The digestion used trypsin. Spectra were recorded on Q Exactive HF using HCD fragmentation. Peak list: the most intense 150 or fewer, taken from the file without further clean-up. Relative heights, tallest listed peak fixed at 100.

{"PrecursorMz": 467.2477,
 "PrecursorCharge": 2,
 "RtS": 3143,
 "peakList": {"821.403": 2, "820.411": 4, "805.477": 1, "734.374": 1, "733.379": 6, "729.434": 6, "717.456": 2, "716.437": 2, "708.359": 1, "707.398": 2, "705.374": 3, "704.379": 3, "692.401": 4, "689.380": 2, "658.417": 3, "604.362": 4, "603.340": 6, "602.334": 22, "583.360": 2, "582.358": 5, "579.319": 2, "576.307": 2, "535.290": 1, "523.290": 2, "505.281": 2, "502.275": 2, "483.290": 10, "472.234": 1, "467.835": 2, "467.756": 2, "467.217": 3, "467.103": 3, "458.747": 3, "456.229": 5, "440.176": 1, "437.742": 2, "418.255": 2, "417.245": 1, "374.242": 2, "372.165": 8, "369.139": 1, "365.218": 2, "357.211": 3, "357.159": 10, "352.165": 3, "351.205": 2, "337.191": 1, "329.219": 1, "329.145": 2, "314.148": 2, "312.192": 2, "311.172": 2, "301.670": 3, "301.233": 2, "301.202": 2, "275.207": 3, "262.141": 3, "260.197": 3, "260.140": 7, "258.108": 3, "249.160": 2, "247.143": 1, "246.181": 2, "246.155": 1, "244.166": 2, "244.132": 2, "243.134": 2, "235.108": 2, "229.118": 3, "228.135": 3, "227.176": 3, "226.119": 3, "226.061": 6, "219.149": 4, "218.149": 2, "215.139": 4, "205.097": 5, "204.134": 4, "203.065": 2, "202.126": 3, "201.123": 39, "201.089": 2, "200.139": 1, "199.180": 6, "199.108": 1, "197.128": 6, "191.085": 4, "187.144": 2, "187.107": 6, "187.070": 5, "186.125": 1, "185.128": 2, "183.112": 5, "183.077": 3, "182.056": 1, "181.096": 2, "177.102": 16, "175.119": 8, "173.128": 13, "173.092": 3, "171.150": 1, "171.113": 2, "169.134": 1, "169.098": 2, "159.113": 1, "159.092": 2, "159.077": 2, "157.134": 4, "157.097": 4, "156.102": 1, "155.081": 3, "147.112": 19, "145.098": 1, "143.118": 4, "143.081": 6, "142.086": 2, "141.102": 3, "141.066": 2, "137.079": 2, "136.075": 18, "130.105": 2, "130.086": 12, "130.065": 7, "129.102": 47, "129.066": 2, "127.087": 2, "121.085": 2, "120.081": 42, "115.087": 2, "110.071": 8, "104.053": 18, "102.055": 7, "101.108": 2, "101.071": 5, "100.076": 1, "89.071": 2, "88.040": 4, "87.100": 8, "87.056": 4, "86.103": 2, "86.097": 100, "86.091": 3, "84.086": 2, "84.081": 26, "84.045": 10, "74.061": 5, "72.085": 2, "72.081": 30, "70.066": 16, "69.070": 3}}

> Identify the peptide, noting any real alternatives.
ISMPMQVK
Probability correct: 99%
Not ruled out: n/a

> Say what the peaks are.
147.112,y1
246.181,y2
374.242,y3
505.281,y4
602.334,y5
301.670,y5(2+)
733.379,y6
820.411,y7
201.123,b2
129.102,y1-H2O
130.086,y1-NH3
357.211,y3-NH3
183.112,b2-H2O
314.148,b3-H2O
173.128,a2
357.159,PMQ internal
456.229,PMQV internal
70.066,imm P
72.081,imm V
84.045,imm Q-NH3
84.081,imm K-NH3
86.097,imm L/I
101.071,imm Q
101.108,imm K
104.053,imm M
87.100,imm L/I+i
130.105,y1-H2O+i
202.126,b2+i
603.340,y5+i